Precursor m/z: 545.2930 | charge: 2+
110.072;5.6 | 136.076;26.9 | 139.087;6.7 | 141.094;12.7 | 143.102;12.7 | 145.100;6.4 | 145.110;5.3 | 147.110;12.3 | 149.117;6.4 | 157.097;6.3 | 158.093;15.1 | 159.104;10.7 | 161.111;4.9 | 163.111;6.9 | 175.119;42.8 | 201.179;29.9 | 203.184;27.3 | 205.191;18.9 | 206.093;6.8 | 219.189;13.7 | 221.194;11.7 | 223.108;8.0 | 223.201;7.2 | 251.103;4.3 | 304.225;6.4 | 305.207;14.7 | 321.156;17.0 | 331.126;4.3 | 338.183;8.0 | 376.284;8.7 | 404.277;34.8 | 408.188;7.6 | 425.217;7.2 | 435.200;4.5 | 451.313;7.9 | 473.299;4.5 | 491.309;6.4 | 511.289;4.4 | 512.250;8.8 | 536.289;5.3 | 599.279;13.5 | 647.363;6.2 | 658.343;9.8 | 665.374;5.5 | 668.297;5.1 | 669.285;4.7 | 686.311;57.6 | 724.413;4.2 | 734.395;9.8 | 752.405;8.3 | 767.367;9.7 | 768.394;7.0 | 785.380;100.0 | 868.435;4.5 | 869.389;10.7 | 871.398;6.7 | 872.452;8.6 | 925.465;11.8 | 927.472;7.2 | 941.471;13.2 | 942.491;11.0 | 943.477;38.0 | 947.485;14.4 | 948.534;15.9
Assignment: [+304.2054]-VSSSSYR, probability 99%
Modified residues: an iTRAQ 8-plex tag on the N-terminus
Chemical formula: C39[13C]7H76N13[15N]O16
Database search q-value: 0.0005
Termini: one end was not made by the enzyme
Residues the ladder does not order: none
Identified fragments:
y1 175.119
y2 338.183
y3 425.217
y4 512.250
y5 599.279
y6 686.311
b1 404.277
b2 491.309
b4 665.374
b5 752.405
y1-NH3 158.093
y2-NH3 321.156
y3-NH3 408.188
y6-H2O 668.297
y6-NH3 669.285
b2-H2O 473.299
b4-H2O 647.363
b5-H2O 734.395
a1 376.284
a5 724.413
parent-H2O++ 536.289
immonium Y 136.076

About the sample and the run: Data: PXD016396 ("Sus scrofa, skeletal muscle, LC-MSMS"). This one is from Sus scrofa domesticus. Conditions of this sample: run type: fraction series; strain: Duroc x Landrace x Large White crossbred; material: longissimus dorsi skeletal muscle; multiplexed diets: control (1.31% lysine), lysine deficiency (0.83% lysine), lysine rescue, pooled reference; fraction: 12. Cleavage enzyme: trypsin. Fragmentation was carried out by HCD, with Orbitrap Fusion as the instrument.